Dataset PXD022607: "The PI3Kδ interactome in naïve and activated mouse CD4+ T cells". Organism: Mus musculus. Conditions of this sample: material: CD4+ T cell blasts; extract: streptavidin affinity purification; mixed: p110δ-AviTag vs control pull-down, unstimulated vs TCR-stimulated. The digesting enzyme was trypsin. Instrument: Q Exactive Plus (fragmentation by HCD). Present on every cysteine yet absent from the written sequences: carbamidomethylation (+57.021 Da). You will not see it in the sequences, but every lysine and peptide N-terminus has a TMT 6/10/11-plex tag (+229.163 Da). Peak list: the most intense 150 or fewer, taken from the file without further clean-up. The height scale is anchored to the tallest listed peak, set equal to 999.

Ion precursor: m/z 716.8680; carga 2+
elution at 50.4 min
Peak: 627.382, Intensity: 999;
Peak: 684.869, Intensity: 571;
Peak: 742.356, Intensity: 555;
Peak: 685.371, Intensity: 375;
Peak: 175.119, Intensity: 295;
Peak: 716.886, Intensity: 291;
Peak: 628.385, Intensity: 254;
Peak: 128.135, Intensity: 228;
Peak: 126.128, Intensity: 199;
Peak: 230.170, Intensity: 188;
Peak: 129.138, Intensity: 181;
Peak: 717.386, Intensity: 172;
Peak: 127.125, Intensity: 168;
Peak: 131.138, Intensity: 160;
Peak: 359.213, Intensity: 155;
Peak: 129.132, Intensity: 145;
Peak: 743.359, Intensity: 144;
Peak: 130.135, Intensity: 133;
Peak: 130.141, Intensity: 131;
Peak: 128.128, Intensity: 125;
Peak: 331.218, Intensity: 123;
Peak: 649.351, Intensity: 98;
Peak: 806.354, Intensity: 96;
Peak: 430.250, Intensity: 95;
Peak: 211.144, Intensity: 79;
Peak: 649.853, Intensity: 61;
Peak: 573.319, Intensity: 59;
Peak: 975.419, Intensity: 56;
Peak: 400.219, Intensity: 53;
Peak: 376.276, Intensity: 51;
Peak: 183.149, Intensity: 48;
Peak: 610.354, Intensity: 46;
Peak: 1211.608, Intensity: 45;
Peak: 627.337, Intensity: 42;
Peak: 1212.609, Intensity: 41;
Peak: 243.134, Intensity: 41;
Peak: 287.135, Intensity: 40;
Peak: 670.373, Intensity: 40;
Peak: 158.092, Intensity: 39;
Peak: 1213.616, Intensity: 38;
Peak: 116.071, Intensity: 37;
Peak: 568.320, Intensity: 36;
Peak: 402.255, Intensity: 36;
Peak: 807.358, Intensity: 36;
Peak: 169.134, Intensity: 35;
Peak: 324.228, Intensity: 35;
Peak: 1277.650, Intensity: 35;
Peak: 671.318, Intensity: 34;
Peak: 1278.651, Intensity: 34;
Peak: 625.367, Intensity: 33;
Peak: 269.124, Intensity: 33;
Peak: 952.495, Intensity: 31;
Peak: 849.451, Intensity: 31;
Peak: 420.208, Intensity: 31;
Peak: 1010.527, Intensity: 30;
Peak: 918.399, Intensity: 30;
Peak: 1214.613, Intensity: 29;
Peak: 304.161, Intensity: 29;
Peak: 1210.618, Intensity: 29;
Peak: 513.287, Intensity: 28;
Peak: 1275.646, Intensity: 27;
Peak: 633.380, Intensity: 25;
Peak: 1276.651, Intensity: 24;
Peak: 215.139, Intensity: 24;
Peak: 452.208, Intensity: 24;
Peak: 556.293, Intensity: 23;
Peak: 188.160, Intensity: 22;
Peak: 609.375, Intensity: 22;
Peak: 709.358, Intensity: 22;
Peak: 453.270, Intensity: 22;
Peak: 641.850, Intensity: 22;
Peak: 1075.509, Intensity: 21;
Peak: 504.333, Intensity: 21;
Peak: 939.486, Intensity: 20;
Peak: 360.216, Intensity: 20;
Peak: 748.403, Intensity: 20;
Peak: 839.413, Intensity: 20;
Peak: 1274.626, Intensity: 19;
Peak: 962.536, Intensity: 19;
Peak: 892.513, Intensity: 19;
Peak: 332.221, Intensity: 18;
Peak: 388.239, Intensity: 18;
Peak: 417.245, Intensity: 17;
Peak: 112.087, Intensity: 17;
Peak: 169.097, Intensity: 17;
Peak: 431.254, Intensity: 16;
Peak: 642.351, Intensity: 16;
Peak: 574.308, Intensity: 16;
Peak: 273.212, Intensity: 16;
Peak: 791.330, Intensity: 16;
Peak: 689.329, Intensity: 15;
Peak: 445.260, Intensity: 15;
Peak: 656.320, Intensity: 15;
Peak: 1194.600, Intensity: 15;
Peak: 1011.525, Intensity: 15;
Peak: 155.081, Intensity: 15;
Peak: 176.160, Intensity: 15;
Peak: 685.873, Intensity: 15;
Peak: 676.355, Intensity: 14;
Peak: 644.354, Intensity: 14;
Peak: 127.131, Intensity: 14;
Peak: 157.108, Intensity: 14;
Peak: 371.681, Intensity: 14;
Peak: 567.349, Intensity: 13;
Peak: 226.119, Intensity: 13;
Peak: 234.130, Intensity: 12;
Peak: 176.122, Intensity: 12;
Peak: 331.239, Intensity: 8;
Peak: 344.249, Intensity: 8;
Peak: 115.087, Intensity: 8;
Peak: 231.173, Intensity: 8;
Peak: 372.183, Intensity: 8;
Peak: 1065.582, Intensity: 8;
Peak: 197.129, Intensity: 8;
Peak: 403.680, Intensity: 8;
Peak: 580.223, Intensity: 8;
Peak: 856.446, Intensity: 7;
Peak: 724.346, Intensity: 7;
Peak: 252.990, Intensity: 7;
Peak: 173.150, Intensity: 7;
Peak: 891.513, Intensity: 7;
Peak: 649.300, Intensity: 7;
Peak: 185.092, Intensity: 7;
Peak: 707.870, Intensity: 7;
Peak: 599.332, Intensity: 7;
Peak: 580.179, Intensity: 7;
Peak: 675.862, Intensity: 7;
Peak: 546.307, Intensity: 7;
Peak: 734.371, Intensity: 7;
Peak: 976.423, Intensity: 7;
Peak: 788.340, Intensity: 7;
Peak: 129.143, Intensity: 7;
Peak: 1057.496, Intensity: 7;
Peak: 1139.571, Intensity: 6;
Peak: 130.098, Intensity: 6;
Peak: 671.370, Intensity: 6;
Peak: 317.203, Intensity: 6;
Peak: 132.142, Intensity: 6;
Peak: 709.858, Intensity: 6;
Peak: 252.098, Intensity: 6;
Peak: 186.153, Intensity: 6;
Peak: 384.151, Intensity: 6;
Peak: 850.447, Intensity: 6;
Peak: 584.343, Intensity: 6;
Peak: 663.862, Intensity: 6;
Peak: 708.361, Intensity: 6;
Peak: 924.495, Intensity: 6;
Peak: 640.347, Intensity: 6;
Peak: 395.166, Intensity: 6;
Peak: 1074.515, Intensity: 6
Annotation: 175.119: y1, 304.161: y2, 417.245: y3, 627.382: y5, 856.446: y7, 1074.515: y9, 359.213: b1, 430.250: b2, 806.354: b5, 157.108: y1-H2O, 158.092: y1-NH3, 287.135: y2-NH3, 400.219: y3-NH3, 609.375: y5-H2O, 610.354: y5-NH3, 939.486: y8-CH4SO, 1010.527: y9-CH4SO, 1057.496: y9-NH3, 513.287: b3-CH4SO, 742.356: b5-CH4SO, 788.340: b5-H2O, 839.413: b6-CH4SO, 952.495: b7-CH4SO, 1065.582: b8-CH4SO, 331.218: a1, 402.255: a2, 684.869: parent-CH4SO²⁺, 708.361: parent-NH3²⁺, 183.149: int. PL-CO, 211.144: int. PL, 215.139: int. LE-CO, 243.134: int. LE, 324.228: int. PLL, 453.270: int. PLLE, 112.087: imm. R-NH3, 230.170: cleaved tag, 126.128: reporter ion, 127.125: reporter ion, 127.131: reporter ion, 128.128: reporter ion, 128.135: reporter ion, 129.132: reporter ion, 129.138: reporter ion, 129.143: reporter ion, 130.135: reporter ion, 130.141: reporter ion, 131.138: reporter ion, 132.142: reporter ion M+1, 176.122: y1 M+1, 231.173: cleaved tag M+1, 332.221: a1 M+1, 360.216: b1 M+1, 431.254: b2 M+1, 628.385: y5 M+1, 685.371: parent-CH4SO²⁺ M+1, 685.873: parent-CH4SO²⁺ M+2, 743.359: b5-CH4SO M+1, 807.358: b5 M+1, 1011.525: y9-CH4SO M+1
Sequence: EAM[Oxidation]NDPLLER (prob. 99%)
Mods: oxidation on M3
Theoretical neutral mass: 1431.7231 Da
Precursor error: -1.1 ppm
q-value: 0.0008
Source protein: ATP-dependent RNA helicase DHX15 (Dhx15, O35286)